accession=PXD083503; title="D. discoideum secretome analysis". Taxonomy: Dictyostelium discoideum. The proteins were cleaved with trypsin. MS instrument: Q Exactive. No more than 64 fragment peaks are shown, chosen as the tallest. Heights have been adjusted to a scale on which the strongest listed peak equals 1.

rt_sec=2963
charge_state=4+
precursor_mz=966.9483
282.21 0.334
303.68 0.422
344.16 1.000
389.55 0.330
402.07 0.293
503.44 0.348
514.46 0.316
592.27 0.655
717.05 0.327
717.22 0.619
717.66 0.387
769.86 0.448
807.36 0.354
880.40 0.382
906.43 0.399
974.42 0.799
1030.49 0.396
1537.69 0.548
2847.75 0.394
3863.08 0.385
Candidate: QGAVSEEC(cam)LPYTIPTC(cam)PPAQQPC(cam)LNFVNTPSC(cam)TK
Estimated probability: 0.60
Neutral mass: 3863.764 Da
What each peak is: 592.27 [y5]; 807.36 [y7]; 906.43 [y8]; 1537.69 [y13]; 974.42 [b9]